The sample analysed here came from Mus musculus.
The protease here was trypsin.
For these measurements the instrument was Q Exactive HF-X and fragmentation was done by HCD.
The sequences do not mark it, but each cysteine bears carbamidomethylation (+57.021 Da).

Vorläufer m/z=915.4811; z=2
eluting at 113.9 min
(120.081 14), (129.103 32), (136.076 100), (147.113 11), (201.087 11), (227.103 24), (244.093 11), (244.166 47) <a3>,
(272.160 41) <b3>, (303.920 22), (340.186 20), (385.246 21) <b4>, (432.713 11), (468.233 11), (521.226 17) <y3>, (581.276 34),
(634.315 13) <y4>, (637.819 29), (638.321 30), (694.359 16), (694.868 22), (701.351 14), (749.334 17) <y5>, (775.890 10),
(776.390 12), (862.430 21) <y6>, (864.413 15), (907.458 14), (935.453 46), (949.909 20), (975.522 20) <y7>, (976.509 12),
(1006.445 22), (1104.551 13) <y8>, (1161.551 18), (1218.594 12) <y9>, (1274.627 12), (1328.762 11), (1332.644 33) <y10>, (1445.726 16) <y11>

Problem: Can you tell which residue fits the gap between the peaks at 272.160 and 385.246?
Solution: Measured gap 113.086 versus residue mass 113.084: a match to leucine or isoleucine (L/I).

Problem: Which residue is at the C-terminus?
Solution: Arginine, R.

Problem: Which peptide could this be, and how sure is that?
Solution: TGILLNNELLDLCWR
Confidence: 99%
Alternative assignments: none in contention

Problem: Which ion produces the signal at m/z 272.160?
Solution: The peak at m/z 272.160 is assigned to b3, which represents the first 3 residues (TGI), charge 1+.